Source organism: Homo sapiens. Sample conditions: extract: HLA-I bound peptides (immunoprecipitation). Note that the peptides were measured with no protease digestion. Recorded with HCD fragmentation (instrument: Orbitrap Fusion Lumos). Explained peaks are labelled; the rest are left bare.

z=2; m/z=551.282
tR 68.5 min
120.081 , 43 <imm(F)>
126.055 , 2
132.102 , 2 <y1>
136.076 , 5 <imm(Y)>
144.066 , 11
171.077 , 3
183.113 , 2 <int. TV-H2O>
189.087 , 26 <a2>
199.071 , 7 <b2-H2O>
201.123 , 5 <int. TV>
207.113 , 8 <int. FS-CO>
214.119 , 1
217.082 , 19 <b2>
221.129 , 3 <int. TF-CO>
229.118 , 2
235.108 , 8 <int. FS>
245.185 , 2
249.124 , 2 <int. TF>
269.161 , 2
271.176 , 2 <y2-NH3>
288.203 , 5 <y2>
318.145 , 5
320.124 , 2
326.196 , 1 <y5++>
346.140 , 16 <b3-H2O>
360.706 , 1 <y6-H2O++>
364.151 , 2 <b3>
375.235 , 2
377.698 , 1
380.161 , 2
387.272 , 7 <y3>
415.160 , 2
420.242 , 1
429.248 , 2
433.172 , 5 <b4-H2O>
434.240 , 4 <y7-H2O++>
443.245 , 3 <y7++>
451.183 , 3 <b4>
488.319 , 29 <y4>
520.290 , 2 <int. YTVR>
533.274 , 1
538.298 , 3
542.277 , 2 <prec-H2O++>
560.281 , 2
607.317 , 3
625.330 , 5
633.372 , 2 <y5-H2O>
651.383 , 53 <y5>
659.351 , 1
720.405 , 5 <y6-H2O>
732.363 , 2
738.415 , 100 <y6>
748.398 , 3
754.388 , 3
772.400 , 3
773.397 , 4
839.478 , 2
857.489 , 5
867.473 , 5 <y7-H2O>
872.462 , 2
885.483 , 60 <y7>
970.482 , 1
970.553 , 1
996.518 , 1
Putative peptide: DTFSYTVRI (high)
Elemental formula: C50H76N12O16 | Explained intensity: 84% | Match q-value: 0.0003 | From protein: Importin-9 (IPO9, Q96P70) | Taxon: Homo sapiens